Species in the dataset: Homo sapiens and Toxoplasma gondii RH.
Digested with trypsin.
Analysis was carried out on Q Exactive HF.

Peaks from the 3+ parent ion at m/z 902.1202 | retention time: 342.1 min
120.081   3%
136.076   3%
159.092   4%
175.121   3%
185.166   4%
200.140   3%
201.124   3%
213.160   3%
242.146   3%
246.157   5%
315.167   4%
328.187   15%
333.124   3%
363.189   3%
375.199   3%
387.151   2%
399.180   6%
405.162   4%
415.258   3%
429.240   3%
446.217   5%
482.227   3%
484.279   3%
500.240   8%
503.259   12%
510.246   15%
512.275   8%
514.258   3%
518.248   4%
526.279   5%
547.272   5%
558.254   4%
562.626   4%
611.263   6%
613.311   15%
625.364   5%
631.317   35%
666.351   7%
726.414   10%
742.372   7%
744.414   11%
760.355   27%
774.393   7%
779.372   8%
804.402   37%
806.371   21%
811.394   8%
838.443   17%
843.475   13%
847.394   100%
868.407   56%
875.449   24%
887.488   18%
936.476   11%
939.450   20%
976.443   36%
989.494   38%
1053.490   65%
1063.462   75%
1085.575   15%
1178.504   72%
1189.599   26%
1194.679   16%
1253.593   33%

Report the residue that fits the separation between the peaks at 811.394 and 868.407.
With a residue mass of 57.021, glycine (G) matches the gap of 57.013.

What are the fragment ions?
Y immonium 136.076, internal SNL 315.167, internal MSN 333.124, y(3) 363.189, b(4)-H2O 387.151, b(4) 405.162, b(5)-H2O 500.240, b(5) 518.248, y(5)-CH4SO 547.272, y(5) 611.263, b(6)-H2O 613.311, b(6) 631.317, b(7)-H2O 726.414, b(7) 744.414, y(7) 811.394, b(8) 843.475, y(8) 868.407, y(9)-CH4SO 875.449, y(9) 939.450, y(10)-CH4SO 989.494, y(10) 1053.490, y(12) 1253.593

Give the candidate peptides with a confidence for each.
TTSDLLLVMSNLYSLNAGSLTM[+15.9949]SEK
Posterior probability: 0.99
Also possible: none in contention